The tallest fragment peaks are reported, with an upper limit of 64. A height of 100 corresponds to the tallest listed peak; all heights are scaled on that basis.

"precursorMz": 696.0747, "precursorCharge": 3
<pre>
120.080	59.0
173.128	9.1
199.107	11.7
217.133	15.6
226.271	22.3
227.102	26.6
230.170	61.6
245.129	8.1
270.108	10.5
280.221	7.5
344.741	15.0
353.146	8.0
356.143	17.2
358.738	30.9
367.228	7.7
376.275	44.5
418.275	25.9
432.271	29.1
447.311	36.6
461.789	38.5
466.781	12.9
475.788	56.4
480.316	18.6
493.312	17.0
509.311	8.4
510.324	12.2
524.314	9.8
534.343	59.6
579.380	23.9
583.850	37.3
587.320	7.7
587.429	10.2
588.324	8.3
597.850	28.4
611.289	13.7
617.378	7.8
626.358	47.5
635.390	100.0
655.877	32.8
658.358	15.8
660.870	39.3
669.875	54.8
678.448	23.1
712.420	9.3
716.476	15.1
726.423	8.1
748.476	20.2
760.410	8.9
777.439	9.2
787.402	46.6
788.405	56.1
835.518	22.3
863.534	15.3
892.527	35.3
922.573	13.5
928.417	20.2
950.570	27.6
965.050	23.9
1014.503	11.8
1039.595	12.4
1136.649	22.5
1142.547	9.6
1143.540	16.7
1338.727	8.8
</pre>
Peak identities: 376.275: y1 +K(+229.16); 447.311: y2 +A; 534.343: y3 +S; 635.390: y4 +T; 748.476: y5 +I; 892.527: y7 +GS; 1039.595: y8 +F; 1136.649: y9 +P; 587.429: b1 +(+229.16)-K(+229.16); 716.476: b2 +E; 358.738: b2^2+; 863.534: b3 +F; 432.271: b3^2+; 950.570: b4 +S; 475.788: b4^2+; 524.314: b5^2+ +P; 597.850: b6^2+ +F; 626.358: b7^2+ +G; 669.875: b8^2+ +S; 726.423: b9^2+ +I; 617.378: y4-H2O; 466.781: b4-H2O^2+; 660.870: b8-H2O^2+; 922.573: a4; 217.133: internal PF-CO; 245.129: internal PF; 120.080: immonium F; 230.170: cleaved tag
Likeliest peptide: (+229.16)-K(+229.16)EFSPFGSITSAK(+229.16) (99%)
Molecular formula: C88[13C]12H159N18[15N]3O26; Theoretical neutral mass: 2085.2079 Da; Error: -2.7 ppm; Share of listed intensity explained: 57%; Bonds covered: 12 of 12; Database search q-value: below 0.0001; Protein: Polyadenylate-binding protein 4 (PABPC4, Q13310); Measured neutral mass: 2085.202 Da

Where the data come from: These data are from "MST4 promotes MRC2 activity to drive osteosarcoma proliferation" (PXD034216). Species of origin: Homo sapiens. Experimental condition: strain: SaOS-2; material: osteosarcoma cells; tmt mix: MST4 overexpression and empty vector control, three replicates each. Cleavage enzyme: trypsin. Fragment spectra were generated by HCD and measured on Orbitrap Fusion.